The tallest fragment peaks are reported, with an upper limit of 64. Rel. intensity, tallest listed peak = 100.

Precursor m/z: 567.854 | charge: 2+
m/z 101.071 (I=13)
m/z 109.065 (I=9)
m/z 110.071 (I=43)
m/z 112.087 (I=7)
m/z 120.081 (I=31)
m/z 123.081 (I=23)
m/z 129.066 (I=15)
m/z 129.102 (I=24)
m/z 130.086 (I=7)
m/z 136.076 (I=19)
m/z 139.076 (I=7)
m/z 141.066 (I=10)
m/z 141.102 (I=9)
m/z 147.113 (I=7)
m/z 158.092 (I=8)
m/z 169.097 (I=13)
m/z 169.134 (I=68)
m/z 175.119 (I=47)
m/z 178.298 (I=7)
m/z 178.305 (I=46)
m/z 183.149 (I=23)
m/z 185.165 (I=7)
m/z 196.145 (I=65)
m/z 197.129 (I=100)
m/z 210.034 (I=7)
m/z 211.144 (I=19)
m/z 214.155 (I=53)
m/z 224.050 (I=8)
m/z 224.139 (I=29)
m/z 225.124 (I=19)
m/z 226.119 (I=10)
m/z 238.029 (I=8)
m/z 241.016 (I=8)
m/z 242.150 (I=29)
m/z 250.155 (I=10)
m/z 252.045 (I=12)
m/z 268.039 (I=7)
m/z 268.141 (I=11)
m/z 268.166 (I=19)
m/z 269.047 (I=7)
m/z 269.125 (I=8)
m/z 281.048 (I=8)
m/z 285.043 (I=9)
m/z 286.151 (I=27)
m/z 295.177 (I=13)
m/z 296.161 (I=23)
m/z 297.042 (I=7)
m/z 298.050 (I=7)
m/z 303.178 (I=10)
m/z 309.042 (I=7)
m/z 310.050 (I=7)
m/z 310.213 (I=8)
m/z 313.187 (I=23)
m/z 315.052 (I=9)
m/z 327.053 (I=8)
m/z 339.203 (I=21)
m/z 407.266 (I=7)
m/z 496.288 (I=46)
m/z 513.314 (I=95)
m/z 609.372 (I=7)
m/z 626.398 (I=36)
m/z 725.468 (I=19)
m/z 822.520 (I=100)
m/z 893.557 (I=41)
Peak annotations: 101.07 [a(1)], 112.09 [imm(R-NH3)], 141.10 [internal AP-CO], 158.09 [y(1)-NH3], 169.10 [internal AP], 169.13 [internal PV-CO], 175.12 [y(1)], 183.15 [internal IP-CO], 197.13 [internal PV], 211.14 [internal IP], 214.16 [a(2)], 224.14 [b(2)-H2O], 225.12 [b(2)-NH3], 242.15 [b(2)], 268.17 [internal APV], 286.15 [y(2)-NH3], 295.18 [b(3)-H2O], 296.16 [b(3)-NH3], 303.18 [y(2)], 310.21 [internal PVI], 313.19 [b(3)], 339.20 [internal PIQ], 407.27 [internal PVIP], 496.29 [y(4)-NH3], 513.31 [y(4)], 609.37 [y(5)-NH3], 626.40 [y(5)], 725.47 [y(6)], 822.52 [y(7)], 893.56 [y(8)]
Interpretation: QLAPVIPIQR - confident
Modified residues: none
Formula: C52H91N15O13
Calculated mass: 1133.6921 Da
Matched intensity: 66%
Bonds covered: 7 of 9
Order not fixed by the main ion series: Q1-L2, P7-I8

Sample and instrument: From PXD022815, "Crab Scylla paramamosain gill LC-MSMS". The sample originates from Scylla paramamosain. The peptides result from digestion with trypsin. Spectra from Orbitrap Fusion Lumos, fragmentation method HCD.